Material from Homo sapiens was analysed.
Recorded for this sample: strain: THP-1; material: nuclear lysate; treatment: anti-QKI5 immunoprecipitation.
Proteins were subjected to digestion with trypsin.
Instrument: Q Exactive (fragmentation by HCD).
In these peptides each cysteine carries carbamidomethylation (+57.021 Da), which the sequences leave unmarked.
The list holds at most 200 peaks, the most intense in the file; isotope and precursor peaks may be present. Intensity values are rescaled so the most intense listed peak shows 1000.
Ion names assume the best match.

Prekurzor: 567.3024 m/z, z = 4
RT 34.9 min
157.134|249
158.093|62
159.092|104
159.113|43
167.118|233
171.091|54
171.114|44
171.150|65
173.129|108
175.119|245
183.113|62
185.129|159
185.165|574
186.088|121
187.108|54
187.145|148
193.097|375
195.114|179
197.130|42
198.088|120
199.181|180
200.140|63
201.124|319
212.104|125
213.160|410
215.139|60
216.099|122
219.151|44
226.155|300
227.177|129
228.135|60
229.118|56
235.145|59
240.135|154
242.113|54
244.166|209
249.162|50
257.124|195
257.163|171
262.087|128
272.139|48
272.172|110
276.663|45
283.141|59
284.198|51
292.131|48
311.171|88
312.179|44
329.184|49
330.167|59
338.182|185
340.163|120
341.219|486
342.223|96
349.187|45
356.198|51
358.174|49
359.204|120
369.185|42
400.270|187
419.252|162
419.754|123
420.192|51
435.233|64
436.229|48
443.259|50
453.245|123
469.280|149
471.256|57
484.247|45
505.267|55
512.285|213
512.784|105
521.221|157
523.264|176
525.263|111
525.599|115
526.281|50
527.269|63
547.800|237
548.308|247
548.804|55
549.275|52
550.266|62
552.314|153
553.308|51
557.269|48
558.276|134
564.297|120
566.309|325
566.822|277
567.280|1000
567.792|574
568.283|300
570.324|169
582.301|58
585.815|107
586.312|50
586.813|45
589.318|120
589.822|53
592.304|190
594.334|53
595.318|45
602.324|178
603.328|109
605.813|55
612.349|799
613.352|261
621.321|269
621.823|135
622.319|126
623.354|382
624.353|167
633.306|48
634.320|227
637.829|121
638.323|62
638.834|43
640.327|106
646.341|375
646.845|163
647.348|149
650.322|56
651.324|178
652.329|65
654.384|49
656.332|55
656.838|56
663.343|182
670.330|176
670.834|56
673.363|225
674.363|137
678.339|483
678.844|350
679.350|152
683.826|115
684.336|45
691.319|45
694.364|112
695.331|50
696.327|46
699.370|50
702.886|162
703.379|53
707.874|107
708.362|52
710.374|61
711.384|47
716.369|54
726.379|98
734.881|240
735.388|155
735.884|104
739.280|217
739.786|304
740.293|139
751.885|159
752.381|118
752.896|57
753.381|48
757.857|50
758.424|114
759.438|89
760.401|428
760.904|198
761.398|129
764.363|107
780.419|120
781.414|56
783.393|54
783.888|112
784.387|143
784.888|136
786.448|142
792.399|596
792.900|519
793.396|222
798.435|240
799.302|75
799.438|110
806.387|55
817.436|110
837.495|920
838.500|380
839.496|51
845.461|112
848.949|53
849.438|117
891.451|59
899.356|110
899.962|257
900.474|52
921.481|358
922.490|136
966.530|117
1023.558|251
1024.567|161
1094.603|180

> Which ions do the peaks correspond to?
837.495 y7 | 612.349 y5 | 792.399 y14²⁺ | 185.165 a2 | 792.900 y14²⁺ 13C | 341.219 b4 | 678.339 y12²⁺ | 760.401 y14-CH4SO²⁺ | 213.160 b2 | 838.500 y7 13C | 646.341 y12-CH4SO²⁺ | 678.844 y12²⁺ 13C | 226.155 y2-H2O | 621.321 y11²⁺ | 613.352 y5 13C | 1023.558 y9 | 734.881 y13²⁺ | 798.435 b8 | 547.800 y10²⁺ | 793.396 y14²⁺ 13C2 | 512.285 y9²⁺ | 244.166 y2 | 760.904 y14-CH4SO²⁺ 13C | 257.124 int AGQ | 400.270 y3 | 1094.603 y10 | 570.324 b6 | 646.845 y12-CH4SO²⁺ 13C | 419.252 y7²⁺ | 702.886 y13-CH4SO²⁺ | 1024.567 y9 13C | 735.388 y13²⁺ 13C | 552.314 b6-H2O | 679.350 y12²⁺ 13C2 | 469.280 b5 | 647.348 y12-CH4SO²⁺ 13C2 | 784.387 y14-NH3²⁺ 13C | 784.888 y14-NH3²⁺ 13C2 | 621.823 y11²⁺ 13C | 622.319 y11²⁺ 13C2 | 419.754 y7²⁺ 13C | 589.318 y11-CH4SO²⁺ | 780.419 b8-H2O | 966.530 y8 | 783.888 y14-NH3²⁺ | 799.438 b8 13C | 512.784 y9²⁺ 13C | 735.884 y13²⁺ 13C2 | 726.379 y13-NH3²⁺ | 342.223 b4 13C | 330.167 int TLD | 783.393 y14-H2O²⁺ | 594.334 y5-H2O | 848.949 y15²⁺ | 589.822 y11-CH4SO²⁺ 13C | 284.198 b3 | 839.496 y7 13C2 | 553.308 b6-NH3 | 358.174 int AGQT | 595.318 y5-NH3

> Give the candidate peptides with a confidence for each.
VLAGQTLDINM(ox)AGEPKPDRPK
Certainty: firm, 99%
Competing matches: -

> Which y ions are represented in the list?
y2, y3, y5, y7, y8, y9, y10, y11, y12, y13, y14 and y15.

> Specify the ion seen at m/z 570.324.
What appears at m/z 570.324 is b6, namely the first 6 residues (VLAGQT), charge 1+.

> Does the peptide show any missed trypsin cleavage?
Zero.

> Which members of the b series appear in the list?
b2, b3, b4, b5, b6 and b8.